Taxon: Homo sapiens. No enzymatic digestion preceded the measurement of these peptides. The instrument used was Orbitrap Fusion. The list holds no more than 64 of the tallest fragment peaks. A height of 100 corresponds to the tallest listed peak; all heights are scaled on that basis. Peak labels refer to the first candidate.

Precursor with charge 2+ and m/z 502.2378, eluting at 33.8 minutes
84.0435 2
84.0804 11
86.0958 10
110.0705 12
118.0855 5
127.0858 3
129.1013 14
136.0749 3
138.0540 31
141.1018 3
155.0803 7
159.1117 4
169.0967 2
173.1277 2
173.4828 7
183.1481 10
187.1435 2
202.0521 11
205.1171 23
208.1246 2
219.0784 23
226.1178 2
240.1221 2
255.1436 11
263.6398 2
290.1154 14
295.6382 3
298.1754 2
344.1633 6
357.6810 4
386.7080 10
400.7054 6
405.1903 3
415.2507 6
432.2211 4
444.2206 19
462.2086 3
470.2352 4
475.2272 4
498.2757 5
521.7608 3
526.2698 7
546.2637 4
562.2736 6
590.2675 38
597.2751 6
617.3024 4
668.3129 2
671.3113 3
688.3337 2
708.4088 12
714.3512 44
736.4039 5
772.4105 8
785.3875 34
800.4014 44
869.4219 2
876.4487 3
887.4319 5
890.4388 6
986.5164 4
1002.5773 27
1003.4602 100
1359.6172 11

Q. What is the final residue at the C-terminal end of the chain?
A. Valine, written V.

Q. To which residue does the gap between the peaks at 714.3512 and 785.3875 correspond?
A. Between the peaks lies a gap of 71.0363, matching alanine (A), for which the residue mass is 71.0371.

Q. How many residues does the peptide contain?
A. 10 residues in total.

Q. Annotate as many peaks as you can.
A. 118.0855 [y(1)]; 255.1436 [y(2)]; 475.2272 [y(4)]; 546.2637 [y(5)]; 617.3024 [y(6)]; 714.3512 [y(7)]; 357.6810 [y(7)^2]; 785.3875 [y(8)]; 219.0784 [b(2)]; 290.1154 [b(3)]; 155.0803 [b(2)-CH4SO]; 226.1178 [b(3)-CH4SO]; 470.2352 [p-CH4SO^2]; 1003.4602 [p]; 597.2751 [int(PAAGYH)]; 110.0705 [immonium H]; 136.0749 [immonium Y]

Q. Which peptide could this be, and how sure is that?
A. AM(ox)APAAGYHV (99%)

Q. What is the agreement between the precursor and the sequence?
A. The m/z should be 502.2369 in theory, so the error is +1.7 ppm.

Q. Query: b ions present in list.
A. b2 and b3.

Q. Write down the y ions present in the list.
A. y1, y2, y4, y5, y6, y7 and y8.